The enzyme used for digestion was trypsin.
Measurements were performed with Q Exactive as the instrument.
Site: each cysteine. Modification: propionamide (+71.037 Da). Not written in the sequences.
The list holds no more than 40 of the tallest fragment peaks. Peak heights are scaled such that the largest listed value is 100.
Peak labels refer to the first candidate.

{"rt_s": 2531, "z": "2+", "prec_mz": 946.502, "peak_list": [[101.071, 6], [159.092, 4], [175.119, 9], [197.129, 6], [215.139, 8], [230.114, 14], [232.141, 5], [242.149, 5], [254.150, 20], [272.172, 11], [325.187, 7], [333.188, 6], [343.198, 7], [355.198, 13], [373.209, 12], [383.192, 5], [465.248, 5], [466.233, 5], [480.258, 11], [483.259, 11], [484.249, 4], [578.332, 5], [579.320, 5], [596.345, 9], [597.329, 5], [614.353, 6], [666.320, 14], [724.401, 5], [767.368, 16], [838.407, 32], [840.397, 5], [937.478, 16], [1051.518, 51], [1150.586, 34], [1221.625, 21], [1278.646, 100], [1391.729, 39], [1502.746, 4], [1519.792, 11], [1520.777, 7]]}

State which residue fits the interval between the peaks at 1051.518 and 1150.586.
The separation is 99.068, consistent with valine (V) at residue mass 99.068.

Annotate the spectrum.
101.071 [immonium Q], 175.119 [y1], 197.129 [int TL-18], 215.139 [int TL], 230.114 [int TQ], 232.141 [y2], 242.149 [int QL], 254.150 [b3-18], 325.187 [int LTQ-18], 333.188 [y3], 343.198 [int LTQ], 355.198 [b4-18], 373.209 [b4], 480.258 [y4], 483.259 [b5-18], 596.345 [b6-18], 597.329 [b6-17], 614.353 [b6], 666.320 [y6], 724.401 [b8-18], 767.368 [y7], 838.407 [y8], 937.478 [y9], 1051.518 [y10], 1150.586 [y11], 1221.625 [y12], 1278.646 [y13], 1391.729 [y14], 1519.792 [y15]

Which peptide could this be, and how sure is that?
1) GTLTQLGAVNVATGEFTGR, probability 0.99

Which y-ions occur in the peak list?
y1, y2, y3, y4, y6, y7, y8, y9, y10, y11, y12, y13, y14 and y15.

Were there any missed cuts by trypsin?
No, none.

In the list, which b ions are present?
b4 and b6.

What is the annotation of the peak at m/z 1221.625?
m/z 1221.625, ion y12, the last 12 residues (AVNVATGEFTGR), charge 1+.